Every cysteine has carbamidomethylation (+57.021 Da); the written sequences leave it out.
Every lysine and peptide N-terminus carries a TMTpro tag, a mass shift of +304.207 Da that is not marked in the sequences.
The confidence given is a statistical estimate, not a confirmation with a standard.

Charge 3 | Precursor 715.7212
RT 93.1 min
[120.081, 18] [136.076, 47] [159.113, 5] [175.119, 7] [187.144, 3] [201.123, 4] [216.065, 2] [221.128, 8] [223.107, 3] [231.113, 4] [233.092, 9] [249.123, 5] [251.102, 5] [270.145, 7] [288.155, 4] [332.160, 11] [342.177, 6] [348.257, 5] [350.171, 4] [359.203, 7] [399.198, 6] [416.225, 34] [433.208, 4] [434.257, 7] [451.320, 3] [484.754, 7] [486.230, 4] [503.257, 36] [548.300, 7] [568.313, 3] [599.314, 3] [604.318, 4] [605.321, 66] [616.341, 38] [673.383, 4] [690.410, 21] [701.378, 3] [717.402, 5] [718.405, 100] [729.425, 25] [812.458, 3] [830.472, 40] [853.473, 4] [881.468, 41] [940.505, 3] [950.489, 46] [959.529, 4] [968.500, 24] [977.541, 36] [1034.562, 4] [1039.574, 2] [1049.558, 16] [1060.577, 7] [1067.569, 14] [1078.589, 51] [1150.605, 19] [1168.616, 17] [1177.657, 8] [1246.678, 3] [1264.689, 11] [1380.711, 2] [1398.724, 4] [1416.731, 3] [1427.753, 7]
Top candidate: ENGIYSVTFTLLSGPSR
Confidence: 99%
Mods: only the fixed ones
Monoisotopic mass: 2144.1438 Da
Mass error: -1.0 ppm
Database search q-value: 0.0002
Taxon: Rattus norvegicus
Order not shown by the fragments: P15-S16
Peak identities: Imm-F = 120.081; Imm-Y = 136.076; y1 = 175.119; VT internal = 201.123; TF-CO internal = 221.128; YS-CO internal = 223.107; TF-H2O internal = 231.113; YS-H2O internal = 233.092; TF internal = 249.123; YS internal = 251.102; SVT-H2O internal = 270.145; SVT internal = 288.155; YSV-H2O internal = 332.160; y3-NH3 = 342.177; YSV internal = 350.171; y3 = 359.203; y4-NH3 = 399.198; y4 = 416.225; b1 = 434.257; y5-NH3 = 486.230; y5 = 503.257; b2 = 548.300; y6-NH3 = 599.314; b3 = 605.321; y6 = 616.341; a4 = 690.410; b4-NH3 = 701.378; b4 = 718.405; y7 = 729.425; y8-H2O = 812.458; y8 = 830.472; a5 = 853.473; b5 = 881.468; a6 = 940.505; b6-H2O = 950.489; y9-H2O = 959.529; b6 = 968.500; y9 = 977.541; a7 = 1039.574; b7-H2O = 1049.558; y10-H2O = 1060.577; b7 = 1067.569; y10 = 1078.589; b8-H2O = 1150.605; b8 = 1168.616; y11 = 1177.657; y12-H2O = 1246.678; y12 = 1264.689; b10-H2O = 1398.724; b10 = 1416.731; y13 = 1427.753

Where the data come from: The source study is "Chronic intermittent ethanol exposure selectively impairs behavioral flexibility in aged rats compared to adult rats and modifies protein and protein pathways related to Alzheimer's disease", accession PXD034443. The sample comes from Rattus norvegicus. Sample details: material: hippocampus; time: aged (70 weeks old at start); tmt mix: ethanol gavage and water gavage rats; fraction: 16. Proteolysis: trypsin. The mass spectrometer used for acquisition was Q Exactive HF.